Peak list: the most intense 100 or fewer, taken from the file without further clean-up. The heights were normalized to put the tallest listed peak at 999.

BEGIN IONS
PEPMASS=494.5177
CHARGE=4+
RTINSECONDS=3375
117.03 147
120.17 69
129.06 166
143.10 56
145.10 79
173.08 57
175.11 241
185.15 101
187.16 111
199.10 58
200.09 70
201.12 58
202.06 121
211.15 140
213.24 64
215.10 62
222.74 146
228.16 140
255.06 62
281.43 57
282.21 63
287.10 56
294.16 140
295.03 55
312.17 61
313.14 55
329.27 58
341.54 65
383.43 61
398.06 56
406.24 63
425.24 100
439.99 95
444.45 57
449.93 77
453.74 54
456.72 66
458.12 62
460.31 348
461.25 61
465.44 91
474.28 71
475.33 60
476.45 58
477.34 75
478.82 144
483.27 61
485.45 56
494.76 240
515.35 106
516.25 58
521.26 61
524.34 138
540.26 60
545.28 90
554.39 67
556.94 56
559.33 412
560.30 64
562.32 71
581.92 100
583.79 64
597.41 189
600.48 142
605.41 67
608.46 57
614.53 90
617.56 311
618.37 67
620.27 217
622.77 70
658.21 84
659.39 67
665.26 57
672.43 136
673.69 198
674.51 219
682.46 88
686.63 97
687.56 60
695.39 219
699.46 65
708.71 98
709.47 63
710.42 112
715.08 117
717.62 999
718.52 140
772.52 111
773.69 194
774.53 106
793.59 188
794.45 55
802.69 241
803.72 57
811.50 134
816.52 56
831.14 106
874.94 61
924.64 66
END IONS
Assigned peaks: 175.11: y1, 312.17: y2, 425.24: y3, 562.32: y4, 581.92: y9²⁺, 617.56: y10²⁺, 717.62: y12²⁺, 478.82: y12³⁺, 802.69: y14²⁺, 831.14: y15²⁺, 228.16: b2, 294.16: y2-H2O, 545.28: y4-NH3, 211.15: b2-NH3, 200.09: a2, 524.34: b6-H2O or y8²⁺
Proposed peptide: VQSGGLSLADRLSEHLHR
Conf.: 0.99
Next best: none found
Calculated monoisotopic mass: 1974.0395 Da
Error: +1.1 ppm
Explained intensity: 27%
Bonds covered: 10 of 17
Protein: Heparinase (NS258_14990, A0A147J5I4)
Measured neutral mass: 1974.042 Da

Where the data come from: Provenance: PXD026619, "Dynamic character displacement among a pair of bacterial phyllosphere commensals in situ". The study covers Rhizobium sp. Leaf68 and Sphingomonas sp. Leaf257. Cleavage enzyme: trypsin. The spectra come from Orbitrap Fusion, and fragmentation was by HCD. Fragment m/z values are accurate only to about 0.5.